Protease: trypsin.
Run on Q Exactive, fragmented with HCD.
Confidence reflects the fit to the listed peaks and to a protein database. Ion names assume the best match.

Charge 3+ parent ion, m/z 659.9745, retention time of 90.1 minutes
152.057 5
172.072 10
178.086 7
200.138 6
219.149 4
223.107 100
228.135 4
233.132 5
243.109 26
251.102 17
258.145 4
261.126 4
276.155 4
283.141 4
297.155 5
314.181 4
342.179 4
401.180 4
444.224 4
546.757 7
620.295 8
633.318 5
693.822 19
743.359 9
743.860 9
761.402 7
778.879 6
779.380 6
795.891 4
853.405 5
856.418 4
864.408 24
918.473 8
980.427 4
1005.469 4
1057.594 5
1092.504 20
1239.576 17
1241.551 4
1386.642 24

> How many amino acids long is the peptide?
A total of 17 residues.

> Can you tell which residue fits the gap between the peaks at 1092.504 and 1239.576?
Here the gap is 147.072, a match for phenylalanine (F) with its residue mass of 147.068.

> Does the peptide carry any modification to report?
The answer is no.

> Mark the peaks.
276.155: y2 +EK; 761.402: y6; 1005.469: y8 +DE; 1092.504: y9 +S; 546.757: y9²⁺; 1239.576: y10 +F; 620.295: y10²⁺; 1386.642: y11 +F; 693.822: y11²⁺; 743.359: y12²⁺ +V; 778.879: y13²⁺ +A; 864.408: y15²⁺ +GN; 251.102: b2 +SY; 258.145: y2-H2O; 223.107: a2; 172.072: int(GN); 243.109: int(GNA); 342.179: int(GNAV); 743.860: y12²⁺ isotope; 779.380: y13²⁺ isotope

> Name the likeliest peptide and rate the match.
SYGNAVFFSDEKEEVEK
Certainty: 99%

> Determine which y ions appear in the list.
y2, y6, y8, y9, y10, y11, y12, y13 and y15.

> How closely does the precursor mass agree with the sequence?
The theoretical value, m/z 659.9741, yields a relative error of +0.7 ppm.